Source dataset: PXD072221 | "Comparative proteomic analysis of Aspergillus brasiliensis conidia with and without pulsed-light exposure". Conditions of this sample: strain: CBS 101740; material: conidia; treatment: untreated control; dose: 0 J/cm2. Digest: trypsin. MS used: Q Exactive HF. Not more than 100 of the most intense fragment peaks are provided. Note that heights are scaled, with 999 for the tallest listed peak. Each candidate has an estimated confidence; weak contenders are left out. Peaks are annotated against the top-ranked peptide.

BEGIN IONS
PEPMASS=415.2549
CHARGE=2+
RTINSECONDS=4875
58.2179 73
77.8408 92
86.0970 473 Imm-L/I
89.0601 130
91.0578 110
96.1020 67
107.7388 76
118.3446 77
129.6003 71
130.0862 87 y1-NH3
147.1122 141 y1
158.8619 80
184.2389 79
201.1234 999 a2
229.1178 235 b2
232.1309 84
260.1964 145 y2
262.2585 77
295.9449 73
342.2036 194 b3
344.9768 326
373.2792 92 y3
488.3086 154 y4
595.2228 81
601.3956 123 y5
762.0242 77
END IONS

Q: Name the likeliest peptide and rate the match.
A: DLIDLLK, probability 0.99

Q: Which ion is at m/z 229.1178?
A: The signal at m/z 229.1178 corresponds to b2, namely the first 2 residues (DL), charge 1+.

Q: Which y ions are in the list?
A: y1, y2, y3, y4 and y5.

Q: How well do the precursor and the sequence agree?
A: The calculated value is m/z 415.2551, and the resulting error is -0.5 ppm.